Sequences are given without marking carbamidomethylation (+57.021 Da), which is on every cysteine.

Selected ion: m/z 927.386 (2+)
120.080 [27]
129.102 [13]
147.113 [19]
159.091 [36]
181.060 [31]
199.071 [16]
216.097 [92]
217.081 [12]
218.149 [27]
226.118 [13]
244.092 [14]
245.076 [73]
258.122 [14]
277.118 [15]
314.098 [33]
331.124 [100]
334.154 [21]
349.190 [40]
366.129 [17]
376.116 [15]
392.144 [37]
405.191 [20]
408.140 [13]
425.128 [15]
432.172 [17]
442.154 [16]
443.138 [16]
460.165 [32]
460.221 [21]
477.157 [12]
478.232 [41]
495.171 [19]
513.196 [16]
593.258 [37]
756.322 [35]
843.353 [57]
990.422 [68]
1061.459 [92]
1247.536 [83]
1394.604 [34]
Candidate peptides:
  SQDEFWAFSYDEMAK (firm)
Monoisotopic mass: 1852.7614 Da
Matched intensity: 95%
Bonds covered: 13 of 14
Protein: Lysosomal acid lipase/cholesteryl ester hydrolase (LIPA, P38571)
Taxon: Homo sapiens
Residues whose order the peaks leave open: S1-Q2
Annotated peaks: 147.113 is y1, 218.149 is y2, 349.190 is y3, 478.232 is y4, 593.258 is y5, 756.322 is y6, 843.353 is y7, 990.422 is y8, 1061.459 is y9, 1247.536 is y10, 1394.604 is y11, 216.097 is b2, 331.124 is b3, 460.165 is b4, 129.102 is y1-18, 460.221 is y4-18, 199.071 is b2-17, 314.098 is b3-17, 442.154 is b4-18, 443.138 is b4-17, 432.172 is a4, 217.081 is DE-28 internal, 244.092 is QD internal, 245.076 is DE internal, 258.122 is WA internal, 277.118 is EF internal, 334.154 is FW internal, 366.129 is SYD internal, 376.116 is DEM internal, 392.144 is DEF internal, 405.191 is FWA internal, 408.140 is YDE internal, 495.171 is SYDE internal, 513.196 is FSYD internal, 120.080 is imm. F, 159.091 is imm. W

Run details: This one is from Homo sapiens. The sample: clinical group: histologically normal; time: adult; material: B cells; extract: basic reversed-phase peptide fractionation; method: basic reversed-phase fractionation, LTQ Orbitrap Elite; fraction: 11. The fragmentation method was HCD.